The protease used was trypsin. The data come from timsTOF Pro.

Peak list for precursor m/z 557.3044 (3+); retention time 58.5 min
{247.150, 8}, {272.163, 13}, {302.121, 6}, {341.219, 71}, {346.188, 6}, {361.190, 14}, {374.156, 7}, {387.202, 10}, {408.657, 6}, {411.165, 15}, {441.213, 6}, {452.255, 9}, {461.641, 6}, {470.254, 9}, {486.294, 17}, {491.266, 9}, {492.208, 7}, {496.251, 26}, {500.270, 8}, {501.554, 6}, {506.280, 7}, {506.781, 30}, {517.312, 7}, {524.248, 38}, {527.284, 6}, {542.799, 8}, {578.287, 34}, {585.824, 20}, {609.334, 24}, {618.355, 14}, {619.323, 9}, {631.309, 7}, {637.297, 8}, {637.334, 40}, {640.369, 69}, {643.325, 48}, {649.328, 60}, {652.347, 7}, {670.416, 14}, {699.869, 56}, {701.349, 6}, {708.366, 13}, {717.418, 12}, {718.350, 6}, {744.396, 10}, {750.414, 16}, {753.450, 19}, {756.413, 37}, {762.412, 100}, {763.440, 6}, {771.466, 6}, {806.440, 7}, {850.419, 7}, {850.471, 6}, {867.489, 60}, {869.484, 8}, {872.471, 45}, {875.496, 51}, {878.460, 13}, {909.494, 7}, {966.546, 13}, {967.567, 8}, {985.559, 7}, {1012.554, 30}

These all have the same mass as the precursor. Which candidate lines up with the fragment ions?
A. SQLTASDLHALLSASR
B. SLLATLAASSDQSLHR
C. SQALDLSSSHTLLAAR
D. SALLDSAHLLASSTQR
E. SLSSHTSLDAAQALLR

The answer is D. Matches among the b and y ions: 2 for A, 3 for B, 0 for C, 13 for D and 0 for E.

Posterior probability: 99%
Fragment matches:
491.266 → y4
578.287 → y5
649.328 → y6
762.412 → y7
875.496 → y8
1012.554 → y9
506.781 → y9++
585.824 → y11++
643.325 → y12++
699.869 → y13++
756.413 → y14++
272.163 → b3
500.270 → b5
387.202 → y3-NH3
631.309 → y6-H2O
744.396 → y7-H2O
411.165 → int(DSAH)